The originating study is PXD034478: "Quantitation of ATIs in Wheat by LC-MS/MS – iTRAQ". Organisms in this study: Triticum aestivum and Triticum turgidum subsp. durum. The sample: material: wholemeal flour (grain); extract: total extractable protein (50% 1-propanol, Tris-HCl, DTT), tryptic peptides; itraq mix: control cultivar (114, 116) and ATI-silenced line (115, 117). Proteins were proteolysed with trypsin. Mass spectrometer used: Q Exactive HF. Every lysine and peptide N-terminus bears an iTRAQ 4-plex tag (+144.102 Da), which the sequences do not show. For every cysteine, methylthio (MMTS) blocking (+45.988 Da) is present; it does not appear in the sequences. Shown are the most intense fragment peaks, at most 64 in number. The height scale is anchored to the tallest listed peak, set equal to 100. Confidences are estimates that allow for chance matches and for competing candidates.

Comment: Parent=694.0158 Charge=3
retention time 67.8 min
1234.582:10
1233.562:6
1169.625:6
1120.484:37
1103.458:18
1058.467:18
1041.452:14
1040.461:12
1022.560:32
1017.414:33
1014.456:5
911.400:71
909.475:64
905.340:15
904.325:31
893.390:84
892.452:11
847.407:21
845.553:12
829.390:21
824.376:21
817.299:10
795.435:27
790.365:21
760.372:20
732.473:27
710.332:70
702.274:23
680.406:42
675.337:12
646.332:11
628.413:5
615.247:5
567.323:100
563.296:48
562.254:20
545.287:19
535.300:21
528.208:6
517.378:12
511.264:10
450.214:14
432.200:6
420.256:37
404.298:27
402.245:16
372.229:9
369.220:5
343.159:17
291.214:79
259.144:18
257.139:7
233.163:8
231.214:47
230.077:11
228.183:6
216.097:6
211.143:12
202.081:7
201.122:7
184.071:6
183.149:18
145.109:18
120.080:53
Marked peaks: y1 (291.214), y2 (420.256), y3 (567.323), y4 (680.406), y5 (795.435), y6 (909.475), y7 (1022.560), y8 (1169.625), b3 (450.214), b4 (563.296), b5 (710.332), b6 (824.376), b7 (911.400), b8 (1058.467), y2-H2O (402.245), y6-NH3 (892.452), b3-H2O (432.200), b4-H2O (545.287), b5-CH4SO (646.332), b6-CH4SO (760.372), b7-CH4SO (847.407), b7-H2O (893.390), b8-H2O (1040.461), b8-NH3 (1041.452), a4 (535.300), internal-NS-H2O (184.071), internal-SI (201.122), internal-NS (202.081), internal-ND (230.077), internal-IND (343.159), Imm-F (120.080), whole tag (145.109)
Interpretation: AM(ox)SIM(ox)NSFINDIFEK (confidence 99%)
Modified residues: oxidation on M2 and oxidation on M5; Formula: C86[13C]6H146N20[15N]2O28S2; Bond coverage: 12 of 14; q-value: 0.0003; Precursor neutral mass: 2079.026 Da; Residues whose order the peaks leave open: A1-S3
Probably co-isolated: ASSGDLDNTDIISQILK (3+), giving y2 (404.298), y3 (517.378), b5 (562.254), b6 (675.337), y5 (732.473), b7 (790.365), y6 (845.553), b10 (1120.484), b11 (1233.562)